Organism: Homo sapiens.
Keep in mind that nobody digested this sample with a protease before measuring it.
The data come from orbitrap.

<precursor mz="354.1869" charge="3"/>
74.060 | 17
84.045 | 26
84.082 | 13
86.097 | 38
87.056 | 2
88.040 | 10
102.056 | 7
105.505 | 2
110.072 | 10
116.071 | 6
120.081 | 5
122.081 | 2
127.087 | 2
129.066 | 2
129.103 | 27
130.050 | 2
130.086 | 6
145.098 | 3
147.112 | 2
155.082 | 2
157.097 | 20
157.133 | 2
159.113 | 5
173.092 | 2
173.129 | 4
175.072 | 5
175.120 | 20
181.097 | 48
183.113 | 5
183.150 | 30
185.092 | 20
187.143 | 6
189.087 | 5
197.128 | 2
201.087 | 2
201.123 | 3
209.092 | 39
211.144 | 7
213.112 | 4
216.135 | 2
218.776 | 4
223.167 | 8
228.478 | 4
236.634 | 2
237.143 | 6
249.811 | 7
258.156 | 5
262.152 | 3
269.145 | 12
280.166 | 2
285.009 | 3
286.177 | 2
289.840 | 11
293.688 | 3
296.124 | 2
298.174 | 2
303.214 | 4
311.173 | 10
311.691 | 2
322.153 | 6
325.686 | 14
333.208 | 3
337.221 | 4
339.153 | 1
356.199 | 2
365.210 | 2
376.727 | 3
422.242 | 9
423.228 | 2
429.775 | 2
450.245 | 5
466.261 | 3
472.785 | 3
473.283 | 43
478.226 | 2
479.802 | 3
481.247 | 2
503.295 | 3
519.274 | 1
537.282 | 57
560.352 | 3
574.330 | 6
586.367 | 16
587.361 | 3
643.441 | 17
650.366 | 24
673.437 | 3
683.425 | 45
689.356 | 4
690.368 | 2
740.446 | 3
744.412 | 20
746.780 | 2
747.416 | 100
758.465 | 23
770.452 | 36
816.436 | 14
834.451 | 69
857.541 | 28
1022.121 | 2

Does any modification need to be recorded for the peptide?
Yes, list oxidation on M8.

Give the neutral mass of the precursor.
1059.539 Da = 3 × (m/z − 1.00728).

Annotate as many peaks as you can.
{"Imm-E-H2O": 84.05, "Imm-K-NH3": 84.08, "Imm-L/I": 86.10, "a1": 102.06, "y1": 175.12, "b2-H2O": 209.09, "y4-CH4SO++": 237.14, "y6+++": 249.81, "y2-CH4SO": 258.16, "y4++": 269.15, "int(SPI-H2O)": 280.17, "y5-CH4SO++": 293.69, "b3-H2O": 296.12, "int(SPI)": 298.17, "y8+++": 311.17, "y2": 322.15, "y5++": 325.69, "y6-H2O++": 365.21, "y3": 450.25, "y8++": 466.26, "y4-CH4SO": 473.28, "y4-H2O": 519.27, "y4": 537.28, "y5-CH4SO": 586.37, "y5": 650.37, "y6-CH4SO": 683.43, "y6": 747.42, "y7-CH4SO": 770.45, "y7-H2O": 816.44, "y7": 834.45}

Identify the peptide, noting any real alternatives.
1) EPSPISKM[Oxidation]R (99%)